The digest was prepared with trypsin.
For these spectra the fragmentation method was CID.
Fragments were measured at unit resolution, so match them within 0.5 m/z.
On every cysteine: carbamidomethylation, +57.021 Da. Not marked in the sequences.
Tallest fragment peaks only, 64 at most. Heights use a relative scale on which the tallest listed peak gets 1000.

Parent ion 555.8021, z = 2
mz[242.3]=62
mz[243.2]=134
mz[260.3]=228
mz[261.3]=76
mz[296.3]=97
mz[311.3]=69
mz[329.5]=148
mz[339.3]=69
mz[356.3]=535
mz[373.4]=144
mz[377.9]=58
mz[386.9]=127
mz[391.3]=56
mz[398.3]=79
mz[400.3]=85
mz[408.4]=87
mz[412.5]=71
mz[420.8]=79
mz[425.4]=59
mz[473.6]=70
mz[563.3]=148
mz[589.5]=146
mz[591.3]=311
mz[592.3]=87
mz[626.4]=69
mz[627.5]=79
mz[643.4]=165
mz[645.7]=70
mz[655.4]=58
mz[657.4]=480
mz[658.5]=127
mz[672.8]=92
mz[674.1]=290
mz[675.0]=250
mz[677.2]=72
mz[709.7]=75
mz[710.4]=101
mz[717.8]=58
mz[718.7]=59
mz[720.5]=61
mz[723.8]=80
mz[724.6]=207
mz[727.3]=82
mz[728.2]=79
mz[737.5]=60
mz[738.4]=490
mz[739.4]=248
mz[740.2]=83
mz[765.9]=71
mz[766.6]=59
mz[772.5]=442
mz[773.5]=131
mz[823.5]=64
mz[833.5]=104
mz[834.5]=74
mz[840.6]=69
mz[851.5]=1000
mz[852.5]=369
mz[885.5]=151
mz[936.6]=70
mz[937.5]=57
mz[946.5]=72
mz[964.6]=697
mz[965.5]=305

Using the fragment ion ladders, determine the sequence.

Taking the precursor at m/z 555.8021 with its charge of 2+, we get a neutral mass of 1109.590 Da.

y series, C-terminal end first, starting from the mass of water plus a proton (19.018):
y2 260.3: +241.3 = a gap that may be K/Q + L/I (this step gives no order)
y3 373.4: +113.1 = L/I
y5 657.4: +284.0 = a gap that may be F + H, or H + M(+15.99), or K/Q + R (this step gives no order)
y6 772.5: +115.1 = D
y7 885.5: +113.0 = L/I
End of the y ladder to MH+: 225.1 = a gap that may be K/Q + P (this step gives no order)

b series read N-terminus first; origin at a proton (1.007):
b ion 339.3: +338.3 = an unresolved gap
b ion 591.3: +252.0 = a gap that may be D + H (this step gives no order)
b ion 738.4: +147.1 = F
b ion 851.5: +113.1 = L/I
b ion 964.6: +113.1 = L/I
Beyond the last b ion, up to the whole peptide (MH+, less water): 128.0 = K/Q

The complement of y 657.4 lies 137.1 from b 591.3: H

So far the sequence reads [gap 225.1]LDHFLL(K/Q), with masses in place of the unread parts. Leu and Ile weigh the same, so both are written L.

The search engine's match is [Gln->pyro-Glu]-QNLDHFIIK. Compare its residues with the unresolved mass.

Gap 225.1 -> [Gln->pyro-Glu]-QN (225.075)
Peptide mass: 1109.587 Da (calculated).

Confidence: 0.99
Fragment assignments: y2-H2O at 242.3; y2-NH3 at 243.2; y2 at 260.3; b5²⁺ at 296.3; a3 at 311.3; y5²⁺ at 329.5; b3 at 339.3; y3-NH3 at 356.3; y3 at 373.4; y6²⁺ at 386.9; a5 at 563.3; b5 at 591.3; b5+i at 592.3; y5 at 657.4; y5+i at 658.5; b6-H2O at 720.5; b6 at 738.4; b6+i at 739.4; y6 at 772.5; y6+i at 773.5; a7 at 823.5; b7-H2O at 833.5; b7 at 851.5; b7+i at 852.5; y7 at 885.5; a8 at 936.6; b8-H2O at 946.5; b8 at 964.6; b8+i at 965.5